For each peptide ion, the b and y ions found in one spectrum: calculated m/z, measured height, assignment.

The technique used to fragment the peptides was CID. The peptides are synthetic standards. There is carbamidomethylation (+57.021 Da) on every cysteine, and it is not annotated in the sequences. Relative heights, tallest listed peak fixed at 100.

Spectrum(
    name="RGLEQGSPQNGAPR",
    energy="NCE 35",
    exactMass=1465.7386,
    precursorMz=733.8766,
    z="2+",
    peakList=[
    (1195.581, 100, "b12"),
    (1011.497, 93, "y10"),
    (456.257, 86, "b4"),
    (1310.645, 57, "y13"),
    (562.776, 36, "b11(2+)"),
    (514.273, 29, "y5"),
    (883.438, 29, "y9"),
    (953.480, 29, "b9"),
    (1292.634, 21, "b13"),
    (272.172, 14, "y2"),
    (400.230, 14, "y4"),
    (584.315, 14, "b5"),
    (641.337, 14, "b6"),
    (739.385, 14, "y7"),
    (826.417, 14, "y8"),
    (1067.523, 14, "b10"),
    (1124.544, 14, "b11"),
    (327.214, 7, "b3"),
    (728.369, 7, "b7"),
    (1253.623, 7, "y12")
]
)

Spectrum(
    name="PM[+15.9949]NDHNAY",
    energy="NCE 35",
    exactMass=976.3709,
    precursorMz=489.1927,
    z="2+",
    peakList=[
    (398.656, 100, "b7(2+)"),
    (363.137, 44, "b6(2+)"),
    (474.165, 8, "b4"),
    (611.224, 8, "b5"),
    (182.081, 4, "y1"),
    (359.138, 4, "b3"),
    (733.290, 4, "y6"),
    (440.666, 3, "y7(2+)"),
    (725.267, 3, "b6"),
    (796.304, 3, "b7"),
    (245.095, 2, "b2"),
    (253.118, 2, "y2"),
    (367.161, 2, "y3"),
    (504.220, 2, "y4"),
    (619.247, 1, "y5")
]
)

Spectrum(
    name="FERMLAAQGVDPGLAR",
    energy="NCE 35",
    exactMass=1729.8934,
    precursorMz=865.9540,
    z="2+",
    peakList=[
    (1218.594, 100, "b11"),
    (513.314, 84, "y5"),
    (727.898, 3, "y14(2+)")
]
)

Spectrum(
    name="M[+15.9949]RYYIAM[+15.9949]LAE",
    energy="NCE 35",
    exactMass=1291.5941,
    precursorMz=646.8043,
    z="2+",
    peakList=[
    (573.287, 100, "y9(2+)"),
    (537.759, 51, "b8(2+)"),
    (630.270, 24, "b4"),
    (550.254, 22, "y5"),
    (743.354, 20, "b5"),
    (1074.511, 19, "b8"),
    (481.217, 17, "b7(2+)"),
    (961.427, 16, "b7"),
    (814.392, 11, "b6"),
    (332.182, 8, "y3"),
    (1145.548, 8, "b9"),
    (219.098, 7, "y2"),
    (479.217, 7, "y4"),
    (663.338, 6, "y6"),
    (467.207, 4, "b3"),
    (304.144, 3, "b2"),
    (407.699, 3, "b6(2+)"),
    (826.401, 3, "y7"),
    (989.465, 2, "y8")
]
)

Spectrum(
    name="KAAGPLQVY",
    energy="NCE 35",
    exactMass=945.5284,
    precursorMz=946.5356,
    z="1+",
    peakList=[
    (765.462, 100, "b8"),
    (666.393, 26, "b7"),
    (747.404, 26, "y7"),
    (538.335, 20, "b6"),
    (619.345, 15, "y5"),
    (676.366, 15, "y6"),
    (818.441, 14, "y8"),
    (409.208, 2, "y3"),
    (522.292, 1, "y4")
]
)

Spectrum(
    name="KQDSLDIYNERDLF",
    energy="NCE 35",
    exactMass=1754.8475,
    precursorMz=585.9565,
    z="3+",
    peakList=[
    (795.892, 100, "b13(2+)"),
    (739.350, 14, "b12(2+)"),
    (793.384, 7, "y6"),
    (800.415, 7, "b7"),
    (482.243, 6, "b8(2+)"),
    (478.727, 5, "y7(2+)"),
    (687.331, 3, "b6"),
    (397.196, 2, "y6(2+)"),
    (539.264, 2, "b9(2+)"),
    (550.298, 2, "y4"),
    (603.786, 2, "b10(2+)"),
    (679.341, 2, "y5"),
    (681.836, 2, "b11(2+)"),
    (956.447, 2, "y7"),
    (166.086, 1, "y1"),
    (400.711, 1, "b7(2+)"),
    (963.478, 1, "b8")
]
)

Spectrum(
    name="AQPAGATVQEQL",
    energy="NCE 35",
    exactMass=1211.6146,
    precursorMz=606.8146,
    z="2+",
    peakList=[
    (496.251, 100, "b6"),
    (717.378, 95, "y6"),
    (597.299, 62, "b7"),
    (517.262, 33, "y4"),
    (696.367, 27, "b8"),
    (616.330, 17, "y5"),
    (845.436, 17, "y8"),
    (824.426, 15, "b9"),
    (368.193, 10, "b4"),
    (389.203, 9, "y3"),
    (1013.526, 8, "y10"),
    (953.469, 6, "b10"),
    (425.214, 5, "b5"),
    (788.415, 5, "y7"),
    (200.103, 4, "b2"),
    (1081.527, 4, "b11"),
    (260.160, 2, "y2"),
    (297.156, 2, "b3")
]
)

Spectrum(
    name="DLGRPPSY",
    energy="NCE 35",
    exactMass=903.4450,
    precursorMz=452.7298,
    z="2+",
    peakList=[
    (676.341, 100, "y6"),
    (229.118, 30, "b2"),
    (442.241, 25, "b4"),
    (463.219, 25, "y4"),
    (182.081, 8, "y1"),
    (723.378, 8, "b7"),
    (338.674, 4, "y6(2+)"),
    (619.320, 4, "y5"),
    (362.193, 3, "b7(2+)"),
    (395.216, 3, "y7(2+)"),
    (269.113, 2, "y2"),
    (286.140, 2, "b3"),
    (270.150, 1, "b5(2+)"),
    (366.166, 1, "y3")
]
)

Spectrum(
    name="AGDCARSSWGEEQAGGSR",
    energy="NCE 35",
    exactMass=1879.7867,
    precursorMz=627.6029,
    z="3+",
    peakList=[
    (376.194, 100, "y4"),
    (753.307, 89, "b14(2+)"),
    (447.231, 83, "y5"),
    (718.294, 79, "b7"),
    (575.290, 54, "y6"),
    (589.238, 51, "b11(2+)"),
    (704.332, 48, "y7"),
    (653.759, 46, "b12(2+)"),
    (890.396, 30, "y9"),
    (991.405, 26, "b9"),
    (538.741, 23, "y10(2+)"),
    (739.343, 19, "y14(2+)"),
    (496.206, 17, "b9(2+)"),
    (819.358, 16, "y15(2+)"),
    (781.818, 15, "b15(2+)"),
    (805.326, 15, "b8"),
    (319.172, 12, "y3"),
    (524.717, 12, "b10(2+)"),
    (833.375, 12, "y8"),
    (1177.469, 11, "b11"),
    (703.824, 10, "y13(2+)"),
    (445.702, 8, "y9(2+)"),
    (810.329, 8, "b16(2+)"),
    (876.871, 8, "y16(2+)"),
    (1048.427, 7, "b10"),
    (403.167, 6, "b8(2+)"),
    (905.382, 6, "y17(2+)"),
    (244.093, 5, "b3"),
    (262.151, 5, "y2"),
    (352.670, 5, "y7(2+)"),
    (316.134, 4, "b6(2+)"),
    (359.650, 4, "b7(2+)"),
    (475.161, 4, "b5"),
    (582.257, 4, "y11(2+)"),
    (853.845, 4, "b17(2+)"),
    (404.123, 3, "b4"),
    (631.262, 3, "b6"),
    (1306.512, 3, "b12"),
    (288.148, 2, "y6(2+)"),
    (417.191, 2, "y8(2+)"),
    (1076.476, 2, "y10")
]
)